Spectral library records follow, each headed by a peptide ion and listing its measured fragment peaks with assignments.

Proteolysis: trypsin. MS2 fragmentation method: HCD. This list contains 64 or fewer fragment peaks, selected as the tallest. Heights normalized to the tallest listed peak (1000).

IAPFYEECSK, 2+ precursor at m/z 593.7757
758.3030, 1000 "y6"; 905.3627, 924 "y7";
217.1330, 730 "internal-PF-CO"; 129.1020, 717 "y1-H2O";
501.7149, 698 "y8++"; 147.1128, 450 "y1";
157.1333, 433 "a2"; 136.0759, 421 "immonium Y";
245.1294, 400 "internal-PF"; 906.3843, 364;
185.1287, 350 "b2"; 1002.4222, 336 "y8";
210.0234, 281; 143.1177, 248;
187.1451, 212; 337.1524, 195 "y3";
130.0861, 189 "y1-NH3"; 257.3091, 186;
683.4596, 180; 654.3605, 179;
215.1396, 171; 693.4211, 161;
127.4485, 159; 260.1096, 156;
214.5574, 149; 325.0425, 149;
183.2243, 145; 184.0995, 142
Estimated confidence: 99%